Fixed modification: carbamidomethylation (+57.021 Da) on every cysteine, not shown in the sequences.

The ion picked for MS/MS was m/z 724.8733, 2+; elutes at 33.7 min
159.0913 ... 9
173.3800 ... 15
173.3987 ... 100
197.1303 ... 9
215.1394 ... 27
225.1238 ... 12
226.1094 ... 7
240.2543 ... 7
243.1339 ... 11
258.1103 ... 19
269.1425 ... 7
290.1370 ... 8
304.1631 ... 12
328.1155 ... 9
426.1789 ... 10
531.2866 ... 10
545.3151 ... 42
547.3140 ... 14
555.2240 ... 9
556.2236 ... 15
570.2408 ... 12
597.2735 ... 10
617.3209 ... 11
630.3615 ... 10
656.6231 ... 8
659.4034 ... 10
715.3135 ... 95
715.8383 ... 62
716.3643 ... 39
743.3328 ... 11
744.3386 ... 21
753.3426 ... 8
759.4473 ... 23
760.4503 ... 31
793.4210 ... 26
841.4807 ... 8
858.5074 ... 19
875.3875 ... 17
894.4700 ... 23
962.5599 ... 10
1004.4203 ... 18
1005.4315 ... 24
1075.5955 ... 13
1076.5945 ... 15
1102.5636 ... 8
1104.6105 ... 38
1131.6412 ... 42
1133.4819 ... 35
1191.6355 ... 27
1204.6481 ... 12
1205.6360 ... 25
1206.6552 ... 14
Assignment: unassigned

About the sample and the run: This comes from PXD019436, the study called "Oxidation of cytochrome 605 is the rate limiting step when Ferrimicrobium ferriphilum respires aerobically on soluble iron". Sample species: Ferrimicrobium acidiphilum DSM 19497. Recorded for this sample: run type: fraction series; strain: DSM 19497; material: cells; fraction: basic reverse phase fraction 07. Digestion: trypsin. Spectra were recorded on Orbitrap Fusion using HCD fragmentation.